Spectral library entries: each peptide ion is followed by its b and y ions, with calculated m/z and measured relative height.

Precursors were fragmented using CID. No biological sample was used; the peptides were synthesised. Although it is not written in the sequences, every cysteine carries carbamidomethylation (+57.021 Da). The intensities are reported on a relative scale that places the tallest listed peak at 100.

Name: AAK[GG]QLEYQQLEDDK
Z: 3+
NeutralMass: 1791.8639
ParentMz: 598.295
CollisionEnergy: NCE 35
data:
  257.143: 2  # b4^2+
  262.140: 21  # y2
  310.150: 2  # y5^2+
  313.685: 7  # b5^2+
  374.180: 7  # y6^2+
  377.167: 25  # y3
  378.206: 21  # b6^2+
  385.219: 21  # b3
  438.209: 19  # y7^2+
  459.738: 26  # b7^2+
  506.209: 63  # y4
  513.278: 18  # b4
  519.741: 100  # y8^2+
  523.767: 59  # b8^2+
  584.262: 18  # y9^2+
  587.796: 31  # b9^2+
  619.293: 67  # y5
  626.362: 29  # b5
  640.804: 22  # y10^2+
  644.338: 49  # b10^2+
  704.833: 16  # y11^2+
  708.859: 12  # b11^2+
  747.352: 80  # y6
  755.405: 67  # b6
  766.373: 41  # b12^2+
  823.886: 11  # b13^2+
  825.902: 50  # y12^2+
  861.421: 6  # y13^2+
  875.411: 26  # y7
  918.468: 15  # b7
  1038.474: 22  # y8
  1046.526: 10  # b8
  1167.516: 2  # y9
  1174.585: 2  # b9

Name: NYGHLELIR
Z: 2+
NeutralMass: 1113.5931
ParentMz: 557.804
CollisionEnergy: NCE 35
data:
  175.119: 5  # y1
  278.114: 12  # b2
  288.203: 6  # y2
  335.135: 5  # b3
  390.740: 31  # y6^2+
  401.287: 26  # y3
  419.251: 67  # y7^2+
  472.194: 21  # b4
  500.782: 52  # y8^2+
  530.330: 41  # y4
  585.278: 15  # b5
  643.414: 60  # y5
  714.321: 11  # b6
  780.473: 32  # y6
  827.405: 7  # b7
  837.494: 100  # y7
  940.489: 11  # b8
  1000.557: 1  # y8

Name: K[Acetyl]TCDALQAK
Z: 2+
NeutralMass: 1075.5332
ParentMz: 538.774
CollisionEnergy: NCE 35
data:
  218.150: 9  # y2
  272.160: 18  # b2
  346.208: 9  # y3
  366.173: 1  # b6^2+
  403.197: 1  # y7^2+
  430.203: 2  # b7^2+
  432.191: 6  # b3
  459.293: 10  # y4
  530.330: 100  # y5
  547.218: 4  # b4
  618.255: 5  # b5
  645.357: 15  # y6
  731.339: 6  # b6
  805.387: 77  # y7
  859.398: 8  # b7
  906.435: 14  # y8
  930.435: 6  # b8

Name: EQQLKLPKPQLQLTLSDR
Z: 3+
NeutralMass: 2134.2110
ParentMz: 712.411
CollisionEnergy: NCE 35
data:
  258.108: 4  # b2
  290.146: 1  # y2
  352.701: 2  # y6^2+
  370.719: 2  # b6^2+
  377.178: 6  # y3
  386.167: 7  # b3
  483.293: 3  # b8^2+
  490.262: 9  # y4
  499.251: 5  # b4
  537.301: 1  # y9^2+
  585.828: 78  # y10^2+
  591.310: 26  # y5
  595.848: 2  # b10^2+
  627.346: 21  # b5
  649.875: 6  # y11^2+
  652.390: 2  # b11^2+
  698.401: 94  # y12^2+
  704.394: 40  # y6
  740.430: 21  # b6
  754.943: 100  # y13^2+
  772.962: 3  # b13^2+
  818.991: 95  # y14^2+
  823.485: 2  # b14^2+
  832.452: 26  # y7
  837.483: 2  # b7
  875.533: 41  # y15^2+
  880.027: 2  # b15^2+
  923.543: 3  # b16^2+
  939.562: 31  # y16^2+
  945.536: 23  # y8
  965.578: 7  # b8
  981.057: 25  # b17^2+
  1073.595: 4  # y9
  1170.648: 30  # y10
  1395.795: 4  # y12

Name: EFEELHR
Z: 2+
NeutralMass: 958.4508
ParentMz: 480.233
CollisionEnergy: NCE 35
data:
  175.119: 44  # y1
  277.118: 16  # b2
  277.656: 6  # y4^2+
  312.178: 61  # y2
  342.177: 13  # y5^2+
  393.177: 3  # b6^2+
  406.161: 6  # b3
  415.711: 100  # y6^2+
  425.262: 53  # y3
  535.203: 7  # b4
  554.305: 53  # y4
  648.288: 7  # b5
  683.347: 76  # y5
  785.346: 25  # b6
  830.416: 4  # y6

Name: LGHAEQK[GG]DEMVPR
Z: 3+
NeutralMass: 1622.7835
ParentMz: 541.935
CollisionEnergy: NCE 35
data:
  175.119: 7  # y1
  272.172: 66  # y2
  308.172: 13  # b3
  318.659: 3  # b6^2+
  371.240: 53  # y3
  373.679: 3  # y6^2+
  379.209: 11  # b4
  439.728: 43  # b7^2+
  494.748: 24  # y7^2+
  497.241: 64  # b8^2+
  502.281: 100  # y4
  508.251: 27  # b5
  558.777: 9  # y8^2+
  561.762: 31  # b9^2+
  623.298: 6  # y9^2+
  627.283: 36  # b10^2+
  631.323: 77  # y5
  636.310: 31  # b6
  658.817: 30  # y10^2+
  676.817: 46  # b11^2+
  725.343: 1  # b12^2+
  727.346: 13  # y11^2+
  746.350: 77  # y6
  755.857: 13  # y12^2+
  878.448: 6  # b7
  988.488: 1  # y7
  993.475: 3  # b8

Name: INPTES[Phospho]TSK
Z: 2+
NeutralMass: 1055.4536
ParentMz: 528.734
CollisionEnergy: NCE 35
data:
  228.134: 34  # b2
  366.644: 4  # y6^2+
  415.171: 21  # y7^2+
  472.192: 6  # y8^2+
  502.191: 4  # y4
  555.277: 1  # b5
  732.281: 5  # y6
  829.334: 100  # y7
  943.377: 1  # y8

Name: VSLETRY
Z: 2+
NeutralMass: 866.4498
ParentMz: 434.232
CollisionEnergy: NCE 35
data:
  182.081: 23  # y1
  187.108: 35  # b2
  300.192: 3  # b3
  338.182: 4  # y2
  341.182: 33  # y5^2+
  343.695: 9  # b6^2+
  384.698: 4  # y6^2+
  439.230: 20  # y3
  530.282: 1  # b5
  568.273: 54  # y4
  681.357: 100  # y5
  686.383: 23  # b6
  768.389: 30  # y6

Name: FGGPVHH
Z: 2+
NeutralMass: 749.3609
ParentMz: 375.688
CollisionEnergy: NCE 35
data:
  156.077: 48  # y1
  205.097: 56  # b2
  245.132: 9  # y4^2+
  262.119: 29  # b3
  273.643: 95  # y5^2+
  293.136: 9  # y2
  298.153: 7  # b6^2+
  302.154: 41  # y6^2+
  359.171: 13  # b4
  392.204: 7  # y3
  458.240: 11  # b5
  489.257: 42  # y4
  546.278: 100  # y5
  595.299: 41  # b6
  603.300: 80  # y6

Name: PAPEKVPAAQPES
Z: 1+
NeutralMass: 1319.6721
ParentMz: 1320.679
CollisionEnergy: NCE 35
data:
  523.287: 4  # b5
  622.356: 18  # b6
  699.331: 52  # y7
  790.446: 4  # b8
  798.399: 11  # y8
  861.483: 23  # b9
  926.494: 9  # y9
  989.541: 100  # b10
  1086.594: 1  # b11
  1152.589: 47  # y11
  1215.637: 29  # b12
  1223.627: 3  # y12

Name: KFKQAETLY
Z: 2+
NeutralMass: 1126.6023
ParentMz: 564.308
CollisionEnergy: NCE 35
data:
  182.081: 10  # y1
  276.171: 12  # b2
  295.165: 16  # y2
  302.184: 4  # b5^2+
  366.706: 7  # b6^2+
  396.213: 4  # y3
  404.266: 11  # b3
  417.229: 8  # b7^2+
  426.727: 1  # y7^2+
  473.771: 100  # b8^2+
  500.261: 5  # y8^2+
  525.255: 5  # y4
  532.324: 17  # b4
  596.293: 2  # y5
  603.361: 16  # b5
  724.351: 4  # y6
  732.404: 43  # b6
  833.452: 26  # b7
  852.446: 12  # y7
  946.536: 25  # b8
  999.515: 25  # y8